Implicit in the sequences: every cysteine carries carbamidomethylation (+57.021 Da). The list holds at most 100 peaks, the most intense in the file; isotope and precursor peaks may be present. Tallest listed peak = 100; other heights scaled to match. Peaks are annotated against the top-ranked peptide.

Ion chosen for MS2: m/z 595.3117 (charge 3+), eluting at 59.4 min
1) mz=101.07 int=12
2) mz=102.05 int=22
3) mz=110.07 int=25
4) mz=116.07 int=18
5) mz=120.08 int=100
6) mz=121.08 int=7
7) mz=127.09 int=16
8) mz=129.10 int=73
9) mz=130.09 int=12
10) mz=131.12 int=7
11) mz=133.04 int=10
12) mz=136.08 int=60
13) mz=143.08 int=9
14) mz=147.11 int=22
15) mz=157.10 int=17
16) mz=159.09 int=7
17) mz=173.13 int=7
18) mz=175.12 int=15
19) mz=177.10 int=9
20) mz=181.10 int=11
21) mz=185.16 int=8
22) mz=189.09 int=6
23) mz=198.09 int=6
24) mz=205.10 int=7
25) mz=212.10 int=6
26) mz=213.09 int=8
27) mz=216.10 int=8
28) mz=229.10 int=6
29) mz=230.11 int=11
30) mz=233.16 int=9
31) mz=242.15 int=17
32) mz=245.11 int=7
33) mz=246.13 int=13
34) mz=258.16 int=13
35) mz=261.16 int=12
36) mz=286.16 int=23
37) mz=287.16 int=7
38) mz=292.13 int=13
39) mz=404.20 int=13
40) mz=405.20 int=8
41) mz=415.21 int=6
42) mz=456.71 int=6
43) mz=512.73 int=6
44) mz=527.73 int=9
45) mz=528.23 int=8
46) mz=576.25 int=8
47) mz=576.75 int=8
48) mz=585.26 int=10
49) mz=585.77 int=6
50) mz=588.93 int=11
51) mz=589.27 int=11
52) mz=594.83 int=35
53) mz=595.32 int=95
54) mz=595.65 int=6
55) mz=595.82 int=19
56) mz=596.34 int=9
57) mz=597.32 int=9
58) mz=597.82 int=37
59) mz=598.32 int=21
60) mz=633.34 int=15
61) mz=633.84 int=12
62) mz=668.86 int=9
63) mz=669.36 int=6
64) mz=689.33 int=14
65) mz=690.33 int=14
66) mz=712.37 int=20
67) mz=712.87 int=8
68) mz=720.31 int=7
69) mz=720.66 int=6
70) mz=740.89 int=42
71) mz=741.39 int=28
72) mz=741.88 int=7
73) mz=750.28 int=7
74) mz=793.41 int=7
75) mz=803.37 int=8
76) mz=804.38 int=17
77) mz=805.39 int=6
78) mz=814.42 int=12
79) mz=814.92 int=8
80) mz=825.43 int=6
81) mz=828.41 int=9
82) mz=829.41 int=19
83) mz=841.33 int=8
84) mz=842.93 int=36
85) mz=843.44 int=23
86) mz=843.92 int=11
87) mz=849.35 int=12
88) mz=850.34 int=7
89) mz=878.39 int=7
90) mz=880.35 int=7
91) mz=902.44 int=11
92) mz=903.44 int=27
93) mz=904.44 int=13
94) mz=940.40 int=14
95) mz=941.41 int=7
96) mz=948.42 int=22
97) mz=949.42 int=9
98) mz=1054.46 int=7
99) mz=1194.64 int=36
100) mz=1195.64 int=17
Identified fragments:
| m/z | ion |
|---|---|
| 147.11 | y1 |
| 597.32 | y5 |
| 825.43 | y7 |
| 1194.64 | y11 |
| 597.82 | y11^2 |
| 633.34 | y12^2 |
| 668.86 | y13^2 |
| 712.37 | y14^2 |
| 740.89 | y15^2 |
| 814.42 | y16^2 |
| 842.93 | y17^2 |
| 157.10 | b2 |
| 130.09 | y1-NH3 |
| 286.16 | b3-H2O |
| 129.10 | a2 |
| 595.32 | precursor^3 |
| 143.08 | int AA |
| 177.10 | int GF-CO |
| 198.09 | int GSA-H2O |
| 205.10 | int GF |
| 212.10 | int SAA-H2O |
| 216.10 | int GSA |
| 230.11 | int SAA |
| 292.13 | int FGS |
| 598.32 | int PGSKLD |
| 120.08 | F immonium |
| 136.08 | Y immonium |
| 121.08 | F immonium 13C |
| 287.16 | b3-H2O 13C |
| 595.65 | precursor^3 13C |
| 633.84 | y12^2 13C |
| 669.36 | y13^2 13C |
| 712.87 | y14^2 13C |
| 741.39 | y15^2 13C |
| 741.88 | y15^2 13C2 |
| 814.92 | y16^2 13C |
| 843.44 | y17^2 13C |
| 1195.64 | y11 13C |
Sequence: VGFGSAAPGSKLDSSYIK, probability 0.99
Monoisotopic mass: 1782.9152 Da
Precursor mass error: -1.1 ppm
Share of listed intensity explained: 55%
Bond coverage: 10 of 17
Neutral mass: 1782.913 Da
Residues the ladder does not order: P8-K11, L12-D13, S14-I17

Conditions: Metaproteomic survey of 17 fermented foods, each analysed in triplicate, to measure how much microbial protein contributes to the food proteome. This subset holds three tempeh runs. Experimental condition: material: tempeh; extract: SDS lysate, S-Trap tryptic peptides. Proteolysis: trypsin. Instrument used: Orbitrap Exploris 480. Fragmentation used: HCD.